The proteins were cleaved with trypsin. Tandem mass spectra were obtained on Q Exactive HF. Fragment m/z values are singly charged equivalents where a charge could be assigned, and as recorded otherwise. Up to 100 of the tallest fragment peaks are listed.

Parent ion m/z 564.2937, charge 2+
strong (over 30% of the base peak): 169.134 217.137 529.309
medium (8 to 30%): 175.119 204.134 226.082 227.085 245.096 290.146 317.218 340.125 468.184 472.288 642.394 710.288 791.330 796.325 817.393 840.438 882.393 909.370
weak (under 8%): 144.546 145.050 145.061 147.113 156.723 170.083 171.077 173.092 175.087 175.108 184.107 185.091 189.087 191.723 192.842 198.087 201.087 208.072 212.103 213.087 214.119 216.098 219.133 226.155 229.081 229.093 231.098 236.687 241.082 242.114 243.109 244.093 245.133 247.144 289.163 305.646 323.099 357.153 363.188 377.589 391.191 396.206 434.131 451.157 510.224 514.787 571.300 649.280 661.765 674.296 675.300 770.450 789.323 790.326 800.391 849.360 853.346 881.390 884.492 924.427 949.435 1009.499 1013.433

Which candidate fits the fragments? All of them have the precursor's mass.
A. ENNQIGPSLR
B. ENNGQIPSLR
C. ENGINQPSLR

A
Matched b and y ion counts: 7 for A, 5 for B and 4 for C.

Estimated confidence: high
Annotated peaks:
m/z 529.309: y5
m/z 642.394: y6
m/z 175.119: y1
m/z 472.288: y4
m/z 340.125: b3-H2O
m/z 226.082: b2-H2O
m/z 468.184: b4-H2O
m/z 884.492: y8
m/z 216.098: a2
m/z 357.153: NNQ internal
m/z 770.450: y7
m/z 244.093: b2
m/z 242.114: GPS internal